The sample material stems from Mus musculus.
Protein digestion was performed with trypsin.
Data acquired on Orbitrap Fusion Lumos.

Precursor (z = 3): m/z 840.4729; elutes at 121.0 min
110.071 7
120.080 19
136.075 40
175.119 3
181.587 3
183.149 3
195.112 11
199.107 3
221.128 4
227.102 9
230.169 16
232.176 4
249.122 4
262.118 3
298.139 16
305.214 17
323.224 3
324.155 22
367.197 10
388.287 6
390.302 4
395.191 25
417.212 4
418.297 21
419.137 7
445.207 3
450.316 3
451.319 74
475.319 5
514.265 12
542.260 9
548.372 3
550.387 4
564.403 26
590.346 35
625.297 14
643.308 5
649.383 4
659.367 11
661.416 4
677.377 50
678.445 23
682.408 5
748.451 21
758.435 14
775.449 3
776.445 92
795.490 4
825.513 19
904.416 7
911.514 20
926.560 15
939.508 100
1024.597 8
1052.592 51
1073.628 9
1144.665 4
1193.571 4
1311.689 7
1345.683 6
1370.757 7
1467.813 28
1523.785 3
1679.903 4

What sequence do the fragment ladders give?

Charge 3+ and m/z 840.4729 put the neutral mass of the precursor at 2518.397 Da.

y ions in order from the C-terminus, measured from water plus a proton (19.018):
y1 451.319: +432.301 = K(+304.21)
y2 564.403: +113.084 = L/I
y3 678.445: +114.042 = N
y4 825.513: +147.068 = F
y5 926.560: +101.047 = T
y6 1073.628: +147.068 = F
y7 1144.665: +71.037 = A
y9 1370.757: +226.092 = a gap that could be E + P
y10 1467.813: +97.056 = P
Spacing between the final y ion and MH+: 1051.59 = a gap (residues unknown)

In the b series, reading runs from the N-terminus and begins at a proton (1.007):
b1 418.297: +417.290 = L/I with the terminal +304.21
b2 475.319: +57.022 = G
b3 590.346: +115.027 = D
b4 677.377: +87.031 = S
b5 776.445: +99.068 = V
b6 939.508: +163.063 = Y
b7 1052.592: +113.084 = L/I

Partial sequence: [TMTpro]-LGDSVYLP<226.092>AFTFNLK[TMTpro]. Leu and Ile weigh the same, so both are written L.

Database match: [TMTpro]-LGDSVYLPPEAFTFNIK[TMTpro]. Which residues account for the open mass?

- PE: calculated 226.095, observed 226.092
Its calculated mass is 2518.397 Da, and the precursor gives 2518.397.

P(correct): 99%
Peak labels: 120.08 -> imm F; 136.08 -> imm Y; 195.11 -> internal PP; 199.11 -> internal PE-CO; 221.13 -> internal FT-CO; 227.10 -> internal PE; 249.12 -> internal FT; 262.12 -> internal FN; 298.14 -> internal PEA; 305.21 -> intact tag; 324.16 -> internal PPE; 390.30 -> a1; 395.19 -> internal PPEA; 418.30 -> b1; 445.21 -> internal PEAF; 451.32 -> y1; 475.32 -> b2; 542.26 -> internal PPEAF; 564.40 -> y2; 590.35 -> b3; 643.31 -> internal PPEAFT; 649.38 -> a4; 659.37 -> b4-H2O; 661.42 -> y3-NH3; 677.38 -> b4; 678.45 -> y3; 748.45 -> a5; 758.44 -> b5-H2O; 776.45 -> b5; 825.51 -> y4; 911.51 -> a6; 926.56 -> y5; 939.51 -> b6; 1024.60 -> a7; 1052.59 -> b7; 1073.63 -> y6; 1144.67 -> y7; 1370.76 -> y9; 1467.81 -> y10